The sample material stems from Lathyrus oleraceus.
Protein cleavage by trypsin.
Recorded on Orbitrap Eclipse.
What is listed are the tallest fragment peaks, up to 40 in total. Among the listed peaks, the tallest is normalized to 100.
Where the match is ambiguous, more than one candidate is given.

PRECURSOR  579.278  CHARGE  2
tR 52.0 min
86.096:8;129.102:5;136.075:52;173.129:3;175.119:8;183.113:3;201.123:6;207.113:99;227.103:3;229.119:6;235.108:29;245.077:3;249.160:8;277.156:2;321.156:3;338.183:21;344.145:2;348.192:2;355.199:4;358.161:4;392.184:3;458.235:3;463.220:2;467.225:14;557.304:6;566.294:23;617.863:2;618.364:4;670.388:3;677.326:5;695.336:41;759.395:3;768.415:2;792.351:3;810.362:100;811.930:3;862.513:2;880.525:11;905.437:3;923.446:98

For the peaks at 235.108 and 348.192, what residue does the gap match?
The step is 113.084; leucine or isoleucine (L/I) has residue mass 113.084 and matches it.

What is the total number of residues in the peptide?
9 residues in total.

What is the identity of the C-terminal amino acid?
R, arginine.

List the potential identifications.
AYLDEVEYR
Conf.: 0.99
Lower-ranked matches: none found

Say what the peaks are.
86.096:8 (Imm-L/I);129.102:5 (?);136.075:52 (Imm-Y);173.129:3 (?);175.119:8 (y1);183.113:3 (?);201.123:6 (LD-CO internal);207.113:99 (a2);227.103:3 (?);229.119:6 (LD internal);235.108:29 (b2);245.077:3 (DE internal);249.160:8 (YL-CO internal);277.156:2 (YL internal);321.156:3 (y2-NH3);338.183:21 (y2);344.145:2 (DEV internal);348.192:2 (b3);355.199:4 (?);358.161:4 (LDE internal);392.184:3 (YLD internal);458.235:3 (?);463.220:2 (b4);467.225:14 (y3);557.304:6 (?);566.294:23 (y4);617.863:2 (?);618.364:4 (?);670.388:3 (?);677.326:5 (y5-H2O);695.336:41 (y5);759.395:3 (?);768.415:2 (?);792.351:3 (y6-H2O);810.362:100 (y6);811.930:3 (?);862.513:2 (?);880.525:11 (?);905.437:3 (y7-H2O);923.446:98 (y7)

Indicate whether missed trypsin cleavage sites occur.
No site was missed.

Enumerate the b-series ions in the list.
b2, b3 and b4.

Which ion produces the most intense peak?
Peak m/z 810.362 -> y6: the last 6 residues (DEVEYR), charge 1+.

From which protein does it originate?
AIG1-type G domain-containing protein (KIW84_014572, A0A9D5GZA4, Pisum sativum), residues 1127 to 1135 (not unique: other genes encoding it, 1).